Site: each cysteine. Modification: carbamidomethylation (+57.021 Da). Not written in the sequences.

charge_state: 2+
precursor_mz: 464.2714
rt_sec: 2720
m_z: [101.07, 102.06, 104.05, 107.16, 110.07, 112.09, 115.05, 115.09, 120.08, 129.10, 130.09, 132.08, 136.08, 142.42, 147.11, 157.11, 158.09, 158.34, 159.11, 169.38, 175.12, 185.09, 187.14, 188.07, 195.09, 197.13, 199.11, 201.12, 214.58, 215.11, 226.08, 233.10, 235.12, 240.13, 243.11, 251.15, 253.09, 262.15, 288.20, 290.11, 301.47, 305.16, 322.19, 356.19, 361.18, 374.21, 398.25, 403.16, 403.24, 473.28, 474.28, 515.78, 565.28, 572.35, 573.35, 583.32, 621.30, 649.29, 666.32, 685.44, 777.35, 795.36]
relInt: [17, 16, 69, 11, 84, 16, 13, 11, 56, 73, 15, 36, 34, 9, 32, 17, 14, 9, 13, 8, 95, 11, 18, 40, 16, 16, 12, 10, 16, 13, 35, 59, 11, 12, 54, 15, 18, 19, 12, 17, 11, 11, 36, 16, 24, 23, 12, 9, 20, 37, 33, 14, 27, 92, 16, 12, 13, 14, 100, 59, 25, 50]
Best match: NQIVVAAGR
Posterior probability: 99%
Calculated monoisotopic mass: 926.5298 Da
Intensity explained: 29%
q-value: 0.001
Annotation:
ion	m/z
imm. Q	101.07
imm. R-NH3	112.09
y1-H2O	157.11
y1-NH3	158.09
y1	175.12
a2	215.11
b2-NH3	226.08
b2	243.11
b3	356.19
y4	374.21
y5	473.28
y6	572.35
y7	685.44

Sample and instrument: Sampled organism(s): Sus scrofa domesticus. Proteolysis: trypsin. Acquired on Q Exactive HF with HCD.